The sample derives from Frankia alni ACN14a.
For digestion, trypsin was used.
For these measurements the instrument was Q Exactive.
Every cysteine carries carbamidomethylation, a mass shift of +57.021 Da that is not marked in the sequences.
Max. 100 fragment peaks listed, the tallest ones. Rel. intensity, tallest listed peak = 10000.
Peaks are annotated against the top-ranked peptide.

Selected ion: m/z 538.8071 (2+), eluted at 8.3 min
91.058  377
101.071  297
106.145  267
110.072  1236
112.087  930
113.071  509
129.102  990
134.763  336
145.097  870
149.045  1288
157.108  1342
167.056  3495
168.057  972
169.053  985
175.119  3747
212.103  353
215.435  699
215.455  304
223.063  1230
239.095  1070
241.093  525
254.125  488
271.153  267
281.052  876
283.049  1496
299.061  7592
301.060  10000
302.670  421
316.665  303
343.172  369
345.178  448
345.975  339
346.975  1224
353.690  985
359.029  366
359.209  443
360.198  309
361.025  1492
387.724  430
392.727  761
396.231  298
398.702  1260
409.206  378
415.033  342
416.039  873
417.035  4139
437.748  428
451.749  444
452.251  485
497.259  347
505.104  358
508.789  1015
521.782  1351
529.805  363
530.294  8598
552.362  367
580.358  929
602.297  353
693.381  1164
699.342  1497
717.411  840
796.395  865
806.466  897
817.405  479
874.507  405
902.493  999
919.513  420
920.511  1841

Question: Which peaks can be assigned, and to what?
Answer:
101.071: imm Q
110.072: imm H
112.087: imm R-17
157.108: y1-18
175.119: y1
254.125: b2-17
271.153: b2
343.172: y3-17
359.209: b6^2+
360.198: y3
387.724: b7^2+
451.749: b8^2+
452.251: y8-17^2+
497.259: y4
529.805: prec-18^2+
530.294: prec-17^2+
552.362: a5
580.358: b5
693.381: y6
717.411: b6
806.466: y7
874.507: a8
902.493: b8
920.511: y8

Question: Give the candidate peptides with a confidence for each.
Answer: RNLPVHGQR
Confidence in the match: very strong, 99%
Alternative assignments: none close

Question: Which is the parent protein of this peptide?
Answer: Small ribosomal subunit protein uS13 (rpsM, Q0RRP6), residues 94 to 102.